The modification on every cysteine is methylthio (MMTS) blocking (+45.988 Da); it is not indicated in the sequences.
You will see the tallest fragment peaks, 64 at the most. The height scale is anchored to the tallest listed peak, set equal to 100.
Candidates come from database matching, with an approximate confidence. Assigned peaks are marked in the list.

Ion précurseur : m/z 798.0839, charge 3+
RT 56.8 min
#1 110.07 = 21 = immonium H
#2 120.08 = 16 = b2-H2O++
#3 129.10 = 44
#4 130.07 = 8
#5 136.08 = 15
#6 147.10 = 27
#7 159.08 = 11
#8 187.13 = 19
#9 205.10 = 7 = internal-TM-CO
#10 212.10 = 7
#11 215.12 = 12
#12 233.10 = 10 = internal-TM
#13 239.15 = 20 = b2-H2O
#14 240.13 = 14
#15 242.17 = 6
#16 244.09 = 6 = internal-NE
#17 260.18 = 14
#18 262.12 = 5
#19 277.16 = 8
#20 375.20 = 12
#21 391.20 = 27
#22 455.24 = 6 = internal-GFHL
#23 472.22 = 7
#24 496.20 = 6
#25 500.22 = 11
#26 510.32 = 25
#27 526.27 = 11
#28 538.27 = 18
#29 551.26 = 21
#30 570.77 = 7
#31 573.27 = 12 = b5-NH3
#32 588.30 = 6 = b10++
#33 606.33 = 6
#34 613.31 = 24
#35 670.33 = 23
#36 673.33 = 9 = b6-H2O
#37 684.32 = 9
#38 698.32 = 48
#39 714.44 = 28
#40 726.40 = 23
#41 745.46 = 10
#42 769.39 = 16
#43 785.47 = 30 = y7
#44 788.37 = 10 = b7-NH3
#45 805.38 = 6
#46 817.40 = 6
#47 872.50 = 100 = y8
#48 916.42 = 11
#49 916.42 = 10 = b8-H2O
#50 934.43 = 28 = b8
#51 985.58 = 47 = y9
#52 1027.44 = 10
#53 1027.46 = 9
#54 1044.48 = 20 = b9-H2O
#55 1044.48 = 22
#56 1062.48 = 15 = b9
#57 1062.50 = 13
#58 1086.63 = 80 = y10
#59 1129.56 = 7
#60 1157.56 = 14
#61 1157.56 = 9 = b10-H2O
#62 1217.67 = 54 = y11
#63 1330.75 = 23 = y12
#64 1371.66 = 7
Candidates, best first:
1. QKTTMTNEQLMTISAGFHLLK | 0.90
Calculated monoisotopic mass: 2391.2290 Da
Share of listed intensity explained: 46%
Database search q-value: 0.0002
Measured neutral mass: 2391.230 Da

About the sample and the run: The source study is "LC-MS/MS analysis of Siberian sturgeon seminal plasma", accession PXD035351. The sample derives from Acipenser baerii. Sample details: material: seminal plasma; treatment: LH-RH injection. The digest was prepared with trypsin. The measurements were made on Orbitrap Exploris 480.